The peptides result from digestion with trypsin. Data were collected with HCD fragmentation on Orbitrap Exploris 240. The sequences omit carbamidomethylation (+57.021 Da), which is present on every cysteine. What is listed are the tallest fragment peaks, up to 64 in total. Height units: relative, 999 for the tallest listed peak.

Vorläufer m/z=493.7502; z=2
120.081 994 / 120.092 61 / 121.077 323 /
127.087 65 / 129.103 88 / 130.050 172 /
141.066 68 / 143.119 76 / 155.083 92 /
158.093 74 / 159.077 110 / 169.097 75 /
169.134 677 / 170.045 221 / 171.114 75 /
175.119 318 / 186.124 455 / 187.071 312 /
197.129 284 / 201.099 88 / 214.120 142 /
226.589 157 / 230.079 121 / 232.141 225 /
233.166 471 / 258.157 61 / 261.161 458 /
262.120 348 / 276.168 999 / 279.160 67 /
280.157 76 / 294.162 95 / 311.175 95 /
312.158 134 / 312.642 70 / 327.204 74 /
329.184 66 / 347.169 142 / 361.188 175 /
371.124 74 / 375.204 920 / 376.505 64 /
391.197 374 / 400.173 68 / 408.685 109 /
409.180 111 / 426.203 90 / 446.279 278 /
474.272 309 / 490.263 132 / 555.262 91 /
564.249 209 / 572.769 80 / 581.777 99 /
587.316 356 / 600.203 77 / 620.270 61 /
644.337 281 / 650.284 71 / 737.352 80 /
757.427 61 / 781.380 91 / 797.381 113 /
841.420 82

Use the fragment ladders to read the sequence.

The precursor at m/z 493.7502, charge 2+, has a neutral mass of 985.486 Da.

y series, read from the C-terminus, beginning at water plus a proton (19.018):
y1 175.119: +156.101 = R
y2 276.168: +101.049 = T
y3 391.197: +115.029 = D
y4 490.263: +99.066 = V
y5 587.316: +97.053 = P
y6 644.337: +57.021 = G
y7 757.427: +113.090 = L/I
The whole peptide (MH+) lies 229.07 above the last y ion, matching a gap that may be D + N (this step gives no order)

Partial sequence: <gap 229.07>LGPVDTR. Leu and Ile weigh the same, so both are written L.

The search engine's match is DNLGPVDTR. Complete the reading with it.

Gap 229.07 -> DN (229.070)
Total: 985.483 Da calculated, 985.486 Da from the precursor.

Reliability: 99%
Labelled peaks:
276.168  y2
391.197  y3
587.316  y5
175.119  y1
644.337  y6
312.158  int. PVD
490.263  y4
230.079  b2
294.162  y5(2+)
158.093  y1-NH3
258.157  y2-H2O
757.427  y7